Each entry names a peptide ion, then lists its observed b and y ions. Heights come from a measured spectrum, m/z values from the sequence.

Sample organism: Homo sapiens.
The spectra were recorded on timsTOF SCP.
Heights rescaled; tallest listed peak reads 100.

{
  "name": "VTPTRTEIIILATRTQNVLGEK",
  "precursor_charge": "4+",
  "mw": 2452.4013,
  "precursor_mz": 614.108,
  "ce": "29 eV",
  "peaks": [[276.1554,51,"y2"],[333.1768,22,"y3"],[399.2238,46,"b4"],[444.7429,46,"y8++"],[446.2609,19,"y4"],[522.7935,25,"y9++"],[562.8373,62,"b10++"],[573.3173,45,"y10++"],[608.8359,58,"y11++"],[665.3779,100,"y12++"],[721.9199,33,"y13++"],[778.4620,24,"y14++"],[785.4152,36,"b7"],[835.0040,80,"y15++"],[898.4993,21,"b8"],[955.0469,30,"b17++"],[1011.5833,47,"b9"],[1124.6674,18,"b10"]]
}

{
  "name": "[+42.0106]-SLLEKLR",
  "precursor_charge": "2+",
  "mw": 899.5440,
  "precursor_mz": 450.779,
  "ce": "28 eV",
  "peaks": [[243.1339,24,"b2"],[288.2030,53,"y2"],[416.2980,11,"y3"],[545.3406,61,"y4"],[658.4246,100,"y5"],[726.4396,31,"b6"],[771.5087,32,"y6"]]
}

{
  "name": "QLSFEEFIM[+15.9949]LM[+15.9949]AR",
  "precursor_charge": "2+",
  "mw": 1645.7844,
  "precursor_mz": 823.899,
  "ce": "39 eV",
  "peaks": [[393.1915,53,"y3"],[506.2755,49,"y4"],[653.3109,100,"y5"],[734.3356,18,"b6"],[766.3950,42,"y6"],[913.4634,45,"y7"],[1042.5060,28,"y8"],[1141.5234,32,"b9"]]
}

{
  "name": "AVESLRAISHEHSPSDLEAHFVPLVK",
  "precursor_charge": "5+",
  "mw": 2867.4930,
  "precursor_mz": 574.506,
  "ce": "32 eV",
  "peaks": [[420.2605,100,"y7++"],[456.3181,33,"y4"],[702.4549,41,"y6"],[726.3983,29,"y13++"],[839.5138,18,"y7"],[979.9819,30,"b18++"],[1071.5526,24,"y19++"],[1241.6637,4,"y22++"]]
}

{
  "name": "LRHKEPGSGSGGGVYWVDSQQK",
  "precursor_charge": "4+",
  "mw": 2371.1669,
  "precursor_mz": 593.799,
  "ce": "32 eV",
  "peaks": [[270.1924,60,"b2"],[275.1714,60,"y2"],[352.6823,59,"y6++"],[403.2299,76,"y3"],[490.2620,65,"y4"],[525.2780,62,"b10++"],[553.7887,29,"b11++"],[582.2994,5,"b12++"],[605.2889,37,"y5"],[605.2986,55,"y10++"],[610.8102,80,"b13++"],[660.3444,8,"b14++"],[662.3200,38,"y12++"],[664.3889,100,"b5"],[704.3574,77,"y6"],[741.8760,40,"b15++"],[890.4366,48,"y7"],[962.5167,40,"b9"]]
}

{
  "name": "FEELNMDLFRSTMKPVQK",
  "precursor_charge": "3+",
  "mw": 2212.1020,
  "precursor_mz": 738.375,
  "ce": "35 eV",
  "peaks": [[277.1183,70,"b2"],[406.1609,23,"b3"],[471.2926,61,"y4"],[519.2449,39,"b4"],[599.3875,36,"y5"],[611.3423,72,"y10++"],[633.2878,5,"b5"],[725.3978,22,"y12++"],[790.9180,38,"y13++"],[847.9395,61,"y14++"],[904.4815,100,"y15++"],[969.0028,93,"y16++"],[969.9763,8,"b16++"],[992.4393,46,"b8"],[1033.5240,52,"y17++"],[1034.0055,60,"b17++"],[1139.5078,34,"b9"]]
}

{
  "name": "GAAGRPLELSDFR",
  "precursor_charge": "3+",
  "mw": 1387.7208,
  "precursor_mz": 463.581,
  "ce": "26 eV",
  "peaks": [[322.1874,68,"y2"],[376.7061,46,"b8++"],[413.2256,61,"b5"],[433.2481,71,"b9++"],[437.2143,45,"y3"],[510.2783,10,"b6"],[524.2463,27,"y4"],[595.3198,30,"y10++"],[623.3624,66,"b7"],[630.8384,100,"y11++"],[637.3304,56,"y5"],[752.4050,58,"b8"],[766.3730,27,"y6"],[879.4570,38,"y7"],[976.5098,39,"y8"]]
}